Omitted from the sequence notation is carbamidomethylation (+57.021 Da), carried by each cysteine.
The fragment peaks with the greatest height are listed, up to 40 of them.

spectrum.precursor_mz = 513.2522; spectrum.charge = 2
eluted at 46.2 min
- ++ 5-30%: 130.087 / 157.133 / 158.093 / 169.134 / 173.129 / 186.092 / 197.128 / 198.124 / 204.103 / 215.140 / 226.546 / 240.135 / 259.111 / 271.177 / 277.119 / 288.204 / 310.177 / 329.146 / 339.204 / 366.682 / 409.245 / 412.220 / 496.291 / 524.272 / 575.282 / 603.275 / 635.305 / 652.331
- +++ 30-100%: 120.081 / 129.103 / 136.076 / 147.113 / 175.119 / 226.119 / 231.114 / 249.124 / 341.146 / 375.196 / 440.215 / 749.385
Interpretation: EFPQDVYK
Certainty: 0.99
Mods: none; Error: +3.2 ppm; Intensity explained: 74%; Cleavages seen: 6 of 7; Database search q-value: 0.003; Species: Fervidobacterium pennivorans; Neutral mass: 1024.490 Da; Order taken from the database: E1-F2
Matched peaks:
147.11,y1
310.18,y2
409.25,y3
524.27,y4
652.33,y5
749.39,y6
375.20,y6++
277.12,b2
129.10,y1-H2O
130.09,y1-NH3
635.31,y5-NH3
366.68,y6-NH3++
440.22,y7-NH3++
259.11,b2-H2O
249.12,a2
198.12,int PQ-CO
226.12,int PQ
341.15,int PQD
603.28,int PQDVY
120.08,immonium F
136.08,immonium Y

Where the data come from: Organism of origin: Fervidobacterium pennivorans DSM 9078. Sample details: strain: DSM 9078; genome: CP003260. Enzyme: trypsin. MS/MS acquired on Orbitrap Exploris 480.